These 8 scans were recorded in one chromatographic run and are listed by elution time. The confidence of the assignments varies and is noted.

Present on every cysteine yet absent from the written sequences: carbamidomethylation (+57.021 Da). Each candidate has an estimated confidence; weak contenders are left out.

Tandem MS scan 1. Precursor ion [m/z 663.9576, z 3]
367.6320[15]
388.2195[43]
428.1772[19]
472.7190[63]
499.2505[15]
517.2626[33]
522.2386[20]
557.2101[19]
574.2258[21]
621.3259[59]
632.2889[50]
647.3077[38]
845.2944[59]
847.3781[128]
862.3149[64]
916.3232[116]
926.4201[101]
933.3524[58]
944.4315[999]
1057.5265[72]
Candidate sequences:
1) WN[Deamidated]NTGCQALPSQDEGPSK, 0.45
2) WNN[Deamidated]TGCQALPSQDEGPSK, 0.40
These differ only in where the modification sits.
From protein: Polymeric immunoglobulin receptor (PIGR, P01833)
Fragment matches under the best match: [(388.2195, "y4"), (517.2626, "y5"), (632.2889, "y6"), (847.3781, "y8"), (944.4315, "y9"), (472.7190, "y9++"), (574.2258, "b5"), (862.3149, "b7"), (933.3524, "b8"), (499.2505, "y5-H2O"), (926.4201, "y9-H2O"), (845.2944, "b7-NH3"), (916.3232, "b8-NH3"), (428.1772, "int(PSQD)")]

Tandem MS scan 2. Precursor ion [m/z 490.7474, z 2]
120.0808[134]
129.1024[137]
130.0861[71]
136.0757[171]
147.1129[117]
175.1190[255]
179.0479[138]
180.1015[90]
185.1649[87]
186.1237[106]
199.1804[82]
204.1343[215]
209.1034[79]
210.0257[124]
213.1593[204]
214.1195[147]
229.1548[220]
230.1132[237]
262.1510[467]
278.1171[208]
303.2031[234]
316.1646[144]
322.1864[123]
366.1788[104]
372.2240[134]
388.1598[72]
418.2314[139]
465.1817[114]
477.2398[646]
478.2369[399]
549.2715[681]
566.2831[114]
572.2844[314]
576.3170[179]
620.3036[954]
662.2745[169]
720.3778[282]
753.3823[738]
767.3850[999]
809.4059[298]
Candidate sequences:
1) VNFAMN[Deamidated]VGK, 0.99
Calculated mass: 979.4797 Da; From protein: Pyruvate kinase PKM (PKM, P14618)
Fragment matches: [(147.1129, "y1"), (204.1343, "y2"), (303.2031, "y3"), (418.2314, "y4"), (549.2715, "y5"), (620.3036, "y6"), (767.3850, "y7"), (214.1195, "b2"), (129.1024, "y1-H2O"), (130.0861, "y1-NH3"), (186.1237, "a2"), (465.1817, "int(FAMN[Deamidated])"), (120.0808, "Imm-F")]

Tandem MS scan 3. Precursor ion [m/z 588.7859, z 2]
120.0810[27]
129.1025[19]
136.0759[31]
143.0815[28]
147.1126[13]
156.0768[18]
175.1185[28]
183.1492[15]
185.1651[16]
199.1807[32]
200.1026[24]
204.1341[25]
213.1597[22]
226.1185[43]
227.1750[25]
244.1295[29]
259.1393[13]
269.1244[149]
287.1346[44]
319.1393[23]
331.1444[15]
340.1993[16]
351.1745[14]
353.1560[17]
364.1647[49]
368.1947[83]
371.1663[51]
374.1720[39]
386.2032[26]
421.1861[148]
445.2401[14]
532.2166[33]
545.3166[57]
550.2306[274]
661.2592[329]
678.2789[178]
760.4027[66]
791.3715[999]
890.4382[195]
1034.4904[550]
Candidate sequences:
1) [Carbamyl]-VGSVLQEGCGK, 0.85
Calculated mass: 1175.5605 Da; From protein: Succinate dehydrogenase [ubiquinone] flavoprotein subunit, mitochondrial (SDHA, P31040)
Fragment matches: [(147.1126, "y1"), (204.1341, "y2"), (364.1647, "y3"), (421.1861, "y4"), (550.2306, "y5"), (791.3715, "y7"), (890.4382, "y8"), (1034.4904, "y10"), (143.0815, "b1"), (200.1026, "b2"), (287.1346, "b3"), (386.2032, "b4"), (129.1025, "y1-H2O"), (532.2166, "y5-H2O"), (661.2592, "y6-NH3"), (269.1244, "b3-H2O"), (368.1947, "b4-H2O"), (259.1393, "a3"), (185.1651, "int(VL-CO)"), (213.1597, "int(VL)"), (226.1185, "int(GSV-H2O)"), (244.1295, "int(GSV)")]

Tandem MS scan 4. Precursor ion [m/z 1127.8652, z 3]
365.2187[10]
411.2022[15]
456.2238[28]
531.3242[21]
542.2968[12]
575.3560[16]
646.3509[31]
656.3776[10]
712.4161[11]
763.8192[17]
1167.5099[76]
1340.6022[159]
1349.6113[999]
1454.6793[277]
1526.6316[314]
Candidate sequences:
1) GPTFAPLPPVAPLHCAQTPYGCCQDN[Deamidated]ITAAR, 0.55
Fragment matches: [(531.3242, "y5"), (646.3509, "y6"), (1526.6316, "y13"), (763.8192, "y13++"), (1167.5099, "y20++"), (1349.6113, "y24++"), (1454.6793, "y26++"), (1340.6022, "y24-H2O++"), (456.2238, "b5-H2O"), (365.2187, "int(PPVA)"), (575.3560, "int(PLPPVA)")]

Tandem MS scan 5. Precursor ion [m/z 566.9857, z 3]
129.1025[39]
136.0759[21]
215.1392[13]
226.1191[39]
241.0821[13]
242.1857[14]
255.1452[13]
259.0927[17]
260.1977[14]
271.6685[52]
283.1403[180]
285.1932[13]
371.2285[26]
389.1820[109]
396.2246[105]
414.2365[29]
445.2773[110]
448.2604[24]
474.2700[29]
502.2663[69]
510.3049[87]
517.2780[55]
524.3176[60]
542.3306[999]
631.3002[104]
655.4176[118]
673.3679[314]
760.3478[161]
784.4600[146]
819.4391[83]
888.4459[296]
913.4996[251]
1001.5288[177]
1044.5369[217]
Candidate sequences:
1) [Carbamyl]-LKPQYLEELPGQLK, 0.85
Calculated mass: 1697.9352 Da; From protein: Glutathione S-transferase Mu 3 (GSTM3, P21266)
Fragment matches: [(260.1977, "y2"), (445.2773, "y4"), (542.3306, "y5"), (271.6685, "y5++"), (655.4176, "y6"), (784.4600, "y7"), (913.4996, "y8"), (285.1932, "b2"), (510.3049, "b4"), (673.3679, "b5"), (1044.5369, "b8"), (242.1857, "y2-H2O"), (371.2285, "y3-NH3"), (129.1025, "a1"), (226.1191, "int(PQ)"), (241.0821, "int(EE-H2O)"), (259.0927, "int(EE)"), (283.1403, "int(PGQ)"), (389.1820, "int(PQY)"), (396.2246, "int(LPGQ)"), (502.2663, "int(PQYL)"), (517.2780, "int(KPQY)"), (760.3478, "int(PQYLEE)"), (136.0759, "Imm-Y")]

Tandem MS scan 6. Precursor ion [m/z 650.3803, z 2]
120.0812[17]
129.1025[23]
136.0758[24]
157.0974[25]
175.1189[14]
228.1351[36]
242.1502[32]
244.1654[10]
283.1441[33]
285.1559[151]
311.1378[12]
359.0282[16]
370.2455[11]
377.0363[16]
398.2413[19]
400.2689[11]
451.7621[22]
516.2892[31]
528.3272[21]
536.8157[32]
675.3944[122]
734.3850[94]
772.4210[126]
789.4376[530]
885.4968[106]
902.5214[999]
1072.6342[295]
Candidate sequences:
1) [Carbamyl]-LAGIINFQRPK, 0.85
Calculated mass: 1298.7459 Da; From protein: 26S proteasome non-ATPase regulatory subunit 12 (PSMD12, O00232)
Fragment matches: [(244.1654, "y2"), (400.2689, "y3"), (528.3272, "y4"), (675.3944, "y5"), (789.4376, "y6"), (902.5214, "y7"), (451.7621, "y7++"), (1072.6342, "y9"), (536.8157, "y9++"), (157.0974, "b1"), (228.1351, "b2"), (285.1559, "b3"), (398.2413, "b4"), (885.4968, "y7-NH3"), (129.1025, "a1"), (370.2455, "a4"), (242.1502, "int(AGI)"), (120.0812, "Imm-F")]

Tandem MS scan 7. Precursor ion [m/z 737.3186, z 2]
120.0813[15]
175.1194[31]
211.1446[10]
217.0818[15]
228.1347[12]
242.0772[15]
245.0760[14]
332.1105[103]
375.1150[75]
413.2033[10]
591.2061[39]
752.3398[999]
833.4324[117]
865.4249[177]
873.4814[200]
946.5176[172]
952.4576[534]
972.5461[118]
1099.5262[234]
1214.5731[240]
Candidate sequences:
1) [Carbamyl]-SEDFSLPAYMDR, 0.85
Calculated mass: 1472.6242 Da; From protein: Cytochrome c oxidase subunit 4 isoform 1, mitochondrial (COX4I1, P13073)
Fragment matches: [(175.1194, "y1"), (752.3398, "y6"), (865.4249, "y7"), (952.4576, "y8"), (1099.5262, "y9"), (375.1150, "b3"), (242.0772, "b2-H2O"), (591.2061, "b5-H2O"), (211.1446, "int(LP)"), (217.0818, "int(ED-CO)"), (245.0760, "int(ED)"), (120.0813, "Imm-F")]

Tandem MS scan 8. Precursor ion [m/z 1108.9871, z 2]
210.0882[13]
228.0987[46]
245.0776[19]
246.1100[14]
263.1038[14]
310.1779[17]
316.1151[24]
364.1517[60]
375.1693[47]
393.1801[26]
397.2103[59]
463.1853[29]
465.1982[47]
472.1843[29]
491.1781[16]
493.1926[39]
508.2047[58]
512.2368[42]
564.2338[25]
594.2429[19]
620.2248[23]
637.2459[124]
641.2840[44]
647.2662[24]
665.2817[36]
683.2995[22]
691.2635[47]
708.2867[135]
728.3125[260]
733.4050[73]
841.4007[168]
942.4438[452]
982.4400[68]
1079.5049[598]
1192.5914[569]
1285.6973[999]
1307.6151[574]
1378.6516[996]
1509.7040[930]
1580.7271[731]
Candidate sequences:
1) [Carbamyl]-TTFDEAMADLHTLSEDSYK, 0.70
Fragment matches: [(310.1779, "y2"), (397.2103, "y3"), (512.2368, "y4"), (641.2840, "y5"), (728.3125, "y6"), (841.4007, "y7"), (942.4438, "y8"), (1079.5049, "y9"), (1192.5914, "y10"), (1307.6151, "y11"), (1378.6516, "y12"), (1509.7040, "y13"), (1580.7271, "y14"), (246.1100, "b2"), (393.1801, "b3"), (508.2047, "b4"), (637.2459, "b5"), (708.2867, "b6"), (228.0987, "b2-H2O"), (375.1693, "b3-H2O"), (245.0776, "int(DE)"), (263.1038, "int(FD)"), (316.1151, "int(DEA)"), (364.1517, "int(TFD)"), (463.1853, "int(FDEA)"), (493.1926, "int(TFDE)")]

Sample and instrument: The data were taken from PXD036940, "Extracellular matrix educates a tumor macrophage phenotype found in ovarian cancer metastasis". The sample comes from Homo sapiens. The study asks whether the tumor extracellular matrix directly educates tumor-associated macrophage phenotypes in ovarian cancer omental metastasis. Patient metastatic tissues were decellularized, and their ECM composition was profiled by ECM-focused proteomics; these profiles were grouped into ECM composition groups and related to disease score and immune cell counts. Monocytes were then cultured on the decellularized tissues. Decellularized tissue sections; ECM enriched, solubilized in 8 M urea, reduced, alkylated, Lys-C and trypsin digested; label-free nanoUPLC-MS/MS (Orbitrap), Mascot search. Proteolysis: trypsin. Spectrometer: Q Exactive.